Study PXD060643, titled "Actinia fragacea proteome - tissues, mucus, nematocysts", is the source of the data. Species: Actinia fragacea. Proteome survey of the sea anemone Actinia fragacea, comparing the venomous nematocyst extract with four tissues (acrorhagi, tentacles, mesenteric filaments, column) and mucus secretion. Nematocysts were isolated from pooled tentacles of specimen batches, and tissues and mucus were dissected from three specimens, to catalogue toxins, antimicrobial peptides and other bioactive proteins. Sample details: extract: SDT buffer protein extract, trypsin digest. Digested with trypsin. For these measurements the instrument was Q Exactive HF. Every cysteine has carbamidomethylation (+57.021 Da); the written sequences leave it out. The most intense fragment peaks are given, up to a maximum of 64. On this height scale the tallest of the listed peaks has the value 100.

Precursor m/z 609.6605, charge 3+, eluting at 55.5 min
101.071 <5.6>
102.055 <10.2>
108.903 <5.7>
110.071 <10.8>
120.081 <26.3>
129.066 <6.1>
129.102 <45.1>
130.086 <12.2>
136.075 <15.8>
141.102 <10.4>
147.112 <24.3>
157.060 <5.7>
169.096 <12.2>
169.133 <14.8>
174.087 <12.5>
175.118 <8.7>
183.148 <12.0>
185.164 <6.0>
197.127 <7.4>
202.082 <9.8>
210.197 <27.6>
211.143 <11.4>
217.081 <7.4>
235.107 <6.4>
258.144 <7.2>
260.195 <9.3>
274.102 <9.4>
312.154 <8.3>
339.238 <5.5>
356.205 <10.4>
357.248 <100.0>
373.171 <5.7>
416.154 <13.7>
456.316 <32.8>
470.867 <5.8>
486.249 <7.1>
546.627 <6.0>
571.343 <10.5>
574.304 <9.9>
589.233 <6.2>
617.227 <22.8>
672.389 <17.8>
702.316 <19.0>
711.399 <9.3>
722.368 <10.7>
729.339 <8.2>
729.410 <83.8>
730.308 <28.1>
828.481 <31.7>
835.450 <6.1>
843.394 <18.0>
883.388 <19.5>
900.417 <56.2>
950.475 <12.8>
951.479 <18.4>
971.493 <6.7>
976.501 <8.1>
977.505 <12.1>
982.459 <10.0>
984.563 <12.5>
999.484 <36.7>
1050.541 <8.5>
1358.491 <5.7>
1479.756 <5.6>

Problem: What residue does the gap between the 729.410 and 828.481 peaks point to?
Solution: The match is valine (V): gap 99.071, residue mass 99.068.

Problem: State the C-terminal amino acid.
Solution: K (lysine).

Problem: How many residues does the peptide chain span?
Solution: The peptide is 17 residues long.

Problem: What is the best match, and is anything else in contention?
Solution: NSYDHLIGVVGTDVPLK
How sure: firm

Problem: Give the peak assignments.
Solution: {"110.071": "immonium H", "129.102": "y_1-H2O", "130.086": "y_1-NH3", "136.075": "immonium Y", "147.112": "y_1", "169.133": "internal VP-CO", "174.087": "a_2", "183.148": "internal PL-CO", "197.127": "internal VP", "202.082": "b_2", "211.143": "internal PL", "217.081": "internal TD", "258.144": "internal VGT", "260.195": "y_2", "274.102": "internal GTD", "312.154": "internal DVP", "339.238": "y_3-H2O", "356.205": "y_7-H2O 2+", "357.248": "y_3", "373.171": "internal VGTD", "416.154": "internal YDH", "456.316": "y_4", "571.343": "y_5", "589.233": "a_5", "617.227": "b_5", "672.389": "y_6", "702.316": "a_6", "711.399": "y_7-H2O", "729.410": "y_7", "730.308": "b_6", "828.481": "y_8", "843.394": "b_7", "883.388": "b_8-NH3", "900.417": "b_8", "971.493": "a_9", "982.459": "b_9-NH3", "984.563": "y_10", "999.484": "b_9"}

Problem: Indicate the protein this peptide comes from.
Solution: Voltage-dependent calcium channel subunit alpha-2/delta-3-like isoform X1 (LOC116306737, A0A6P8J5G1, Actinia tenebrosa), residues 478 to 494.

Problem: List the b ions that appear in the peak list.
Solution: b2, b5, b6, b7, b8 and b9.